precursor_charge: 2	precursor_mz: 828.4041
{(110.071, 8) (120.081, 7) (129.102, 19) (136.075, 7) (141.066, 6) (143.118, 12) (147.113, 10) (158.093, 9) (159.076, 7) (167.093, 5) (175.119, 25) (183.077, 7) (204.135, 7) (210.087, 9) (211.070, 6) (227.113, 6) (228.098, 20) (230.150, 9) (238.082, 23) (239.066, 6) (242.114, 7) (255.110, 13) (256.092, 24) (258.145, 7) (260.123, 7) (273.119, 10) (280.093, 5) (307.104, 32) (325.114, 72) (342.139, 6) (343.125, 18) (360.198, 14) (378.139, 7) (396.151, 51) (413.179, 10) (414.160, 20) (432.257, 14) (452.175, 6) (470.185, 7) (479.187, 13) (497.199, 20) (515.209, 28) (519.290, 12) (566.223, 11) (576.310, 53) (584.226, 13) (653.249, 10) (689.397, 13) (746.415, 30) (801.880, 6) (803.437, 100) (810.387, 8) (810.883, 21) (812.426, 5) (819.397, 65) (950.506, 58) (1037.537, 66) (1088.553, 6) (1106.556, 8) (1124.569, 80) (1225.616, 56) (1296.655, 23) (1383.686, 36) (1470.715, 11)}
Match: [Carbamidomethyl]-QSSATSSFGGLGSGSLR, 45%; anything else, 55%
Peak labels:
803.437,y9
1124.569,y12
1037.537,y11
819.397,precursor-H2O(2+)
950.506,y10
1225.616,y13
576.310,y6
1383.686,y15
746.415,y8
515.209,b5-NH3
175.119,y1
256.092,b2-NH3
1296.655,y14
414.160,b4-NH3
343.125,b3-NH3
432.257,y4
255.110,b2-H2O
689.397,y7
519.290,y5
1470.715,y16
273.119,b2
413.179,b4-H2O
158.093,a1
1106.556,y12-H2O
159.076,int(SA)
120.081,imm. F
258.145,int(LGS)
260.123,int(SAT)
242.114,int(SAT-H2O)
342.139,b3-H2O
141.066,int(SA-H2O)

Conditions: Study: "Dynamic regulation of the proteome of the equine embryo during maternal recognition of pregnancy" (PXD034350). The sample was taken from Equus caballus. Experimental condition: material: embryo (conceptus). The protease here was trypsin. Measured on Q Exactive HF (HCD).